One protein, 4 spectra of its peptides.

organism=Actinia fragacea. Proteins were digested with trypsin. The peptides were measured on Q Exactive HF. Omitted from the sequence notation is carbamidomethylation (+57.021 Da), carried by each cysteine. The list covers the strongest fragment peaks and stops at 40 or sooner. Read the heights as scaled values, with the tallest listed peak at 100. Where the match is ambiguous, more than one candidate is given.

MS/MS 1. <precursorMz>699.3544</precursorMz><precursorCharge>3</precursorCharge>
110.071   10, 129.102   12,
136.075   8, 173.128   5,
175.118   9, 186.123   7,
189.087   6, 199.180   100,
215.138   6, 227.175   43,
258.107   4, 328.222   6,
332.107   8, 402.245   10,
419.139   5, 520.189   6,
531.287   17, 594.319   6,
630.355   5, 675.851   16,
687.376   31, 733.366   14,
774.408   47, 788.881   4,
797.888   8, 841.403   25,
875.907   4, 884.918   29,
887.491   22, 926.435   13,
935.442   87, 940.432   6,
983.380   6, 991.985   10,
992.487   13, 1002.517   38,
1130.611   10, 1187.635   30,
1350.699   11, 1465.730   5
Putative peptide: LLTSSEDYGKDLSGVENLR [0.99]
Explained peaks:
Y immonium	136.08
y1	175.12
GK internal	186.12
TS internal	189.09
a2	199.18
LT internal	215.14
b2	227.18
b3	328.22
SED internal	332.11
y3	402.25
SSED internal	419.14
y4	531.29
y11(2+)	594.32
y5	630.36
y12(2+)	675.85
y6	687.38
y13(2+)	733.37
y7	774.41
y14-H2O(2+)	788.88
y14(2+)	797.89
y15(2+)	841.40
y16-H2O(2+)	875.91
y16(2+)	884.92
y8	887.49
y17-H2O(2+)	926.44
y17(2+)	935.44
y18(2+)	991.99
y18(2+) M+1	992.49
y9	1002.52
y10	1130.61
y11	1187.64
y12	1350.70
y13	1465.73

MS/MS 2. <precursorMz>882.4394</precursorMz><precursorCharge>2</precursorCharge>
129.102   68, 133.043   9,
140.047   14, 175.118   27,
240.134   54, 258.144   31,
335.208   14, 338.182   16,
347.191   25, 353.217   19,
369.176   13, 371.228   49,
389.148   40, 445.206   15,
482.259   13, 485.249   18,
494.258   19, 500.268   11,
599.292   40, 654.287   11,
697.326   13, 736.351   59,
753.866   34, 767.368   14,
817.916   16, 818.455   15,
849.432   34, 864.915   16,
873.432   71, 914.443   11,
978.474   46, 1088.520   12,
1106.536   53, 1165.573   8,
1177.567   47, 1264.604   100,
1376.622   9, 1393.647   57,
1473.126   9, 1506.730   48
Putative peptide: EKLESAQEIHNFYR [0.99]
Explained peaks:
y1	175.12
b2-H2O	240.13
b2	258.14
y2	338.18
b3-H2O	353.22
b3	371.23
b4-H2O	482.26
y3	485.25
b4	500.27
y4	599.29
y11(2+)	697.33
y5	736.35
y12(2+)	753.87
y13(2+)	817.92
y6	849.43
prec-H2O(2+)	873.43
y7	978.47
y8-H2O	1088.52
y8	1106.54
b10	1165.57
y9	1177.57
y10	1264.60
y11-NH3	1376.62
y11	1393.65
y12	1506.73

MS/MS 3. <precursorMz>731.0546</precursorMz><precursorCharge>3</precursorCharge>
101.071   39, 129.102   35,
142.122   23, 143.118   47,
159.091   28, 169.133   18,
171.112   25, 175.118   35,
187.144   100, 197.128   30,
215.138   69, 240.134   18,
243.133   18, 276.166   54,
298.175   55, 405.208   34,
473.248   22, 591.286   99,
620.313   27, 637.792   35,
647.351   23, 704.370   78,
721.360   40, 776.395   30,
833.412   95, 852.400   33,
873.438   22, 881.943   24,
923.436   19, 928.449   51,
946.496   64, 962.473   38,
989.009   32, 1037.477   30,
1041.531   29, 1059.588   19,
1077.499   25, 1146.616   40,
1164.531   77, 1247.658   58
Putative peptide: LTTIEEEKTSLLELWETR [0.99]
Explained peaks:
W immonium	159.09
y1	175.12
a2	187.14
b2-H2O	197.13
b2	215.14
IE internal	243.13
y2	276.17
b3-H2O	298.18
y3	405.21
y4	591.29
y5	704.37
y6	833.41
y14-NH3(2+)	873.44
y14(2+)	881.94
y7	946.50
y16(2+)	989.01
y8	1059.59
y9	1146.62
y10	1247.66

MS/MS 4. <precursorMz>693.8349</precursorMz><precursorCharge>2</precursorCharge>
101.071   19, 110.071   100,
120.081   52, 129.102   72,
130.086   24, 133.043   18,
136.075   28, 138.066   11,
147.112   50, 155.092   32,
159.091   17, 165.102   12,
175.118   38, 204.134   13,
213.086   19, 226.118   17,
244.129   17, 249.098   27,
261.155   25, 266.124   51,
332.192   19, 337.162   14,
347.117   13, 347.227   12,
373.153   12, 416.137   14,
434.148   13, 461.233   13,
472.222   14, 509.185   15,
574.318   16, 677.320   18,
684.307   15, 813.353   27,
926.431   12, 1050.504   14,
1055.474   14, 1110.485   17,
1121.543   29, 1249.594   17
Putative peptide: HQAFEAEIEANK [0.99]
Explained peaks:
Q immonium	101.07
H immonium	110.07
F immonium	120.08
y1-H2O	129.10
y1-NH3	130.09
y1	147.11
y2-NH3	244.13
b2-NH3	249.10
y2	261.16
b2	266.12
y3	332.19
b3	337.16
y4	461.23
y5	574.32
b6	684.31
b7	813.35
b8	926.43
y9	1050.50
b9	1055.47
y10	1121.54
y11	1249.59

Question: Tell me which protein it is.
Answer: Spectrin alpha chain, non-erythrocytic 1-like (LOC116308157, A0A6P8J9G7, Actinia tenebrosa).